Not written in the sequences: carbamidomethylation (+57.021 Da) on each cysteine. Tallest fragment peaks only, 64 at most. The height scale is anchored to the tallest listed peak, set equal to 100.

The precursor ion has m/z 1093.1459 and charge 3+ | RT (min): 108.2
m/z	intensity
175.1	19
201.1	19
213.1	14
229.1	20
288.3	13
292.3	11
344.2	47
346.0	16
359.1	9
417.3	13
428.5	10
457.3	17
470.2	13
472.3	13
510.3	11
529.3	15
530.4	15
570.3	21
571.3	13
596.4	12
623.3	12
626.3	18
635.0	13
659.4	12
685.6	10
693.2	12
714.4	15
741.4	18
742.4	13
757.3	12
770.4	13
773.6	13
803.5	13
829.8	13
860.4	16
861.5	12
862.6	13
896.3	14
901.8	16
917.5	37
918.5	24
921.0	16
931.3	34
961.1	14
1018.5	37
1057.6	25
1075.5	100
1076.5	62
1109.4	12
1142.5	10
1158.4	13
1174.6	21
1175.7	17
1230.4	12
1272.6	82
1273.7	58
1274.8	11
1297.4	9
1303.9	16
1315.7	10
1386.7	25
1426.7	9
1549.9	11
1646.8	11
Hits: {"DLDINEDMGFYQCQGTSEVGTGTDDIQLR": "confident, 99%"}
Elemental formula: C135H209N37O54S2; Error: -0.9 ppm; Bonds covered: 11 of 28; Species: Danio rerio; Residues the ladder does not order: D1-L2, N5-E18, T23-D25, I26-Q27
Ion assignments:
175.1 → y(1)
201.1 → a(2)
229.1 → b(2)
288.3 → y(2)
344.2 → b(3)
457.3 → b(4)
529.3 → y(4)
626.3 → y(5)-H2O
741.4 → y(6)-H2O
860.4 → y(7)
917.5 → y(8)
918.5 → y(8) M+1
1018.5 → y(9)
1057.6 → y(10)-H2O
1075.5 → y(10)
1076.5 → y(10) M+1
1174.6 → y(11)
1175.7 → y(11) M+1

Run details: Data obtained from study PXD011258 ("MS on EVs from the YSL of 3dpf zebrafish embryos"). In terms of species, the sample is from Danio rerio. Experimental condition: material: extracellular vesicles. Enzyme used for proteolysis: trypsin. Instrument: LTQ Orbitrap (fragmentation by HCD). Fragments were measured at unit resolution, so match them within 0.5 m/z.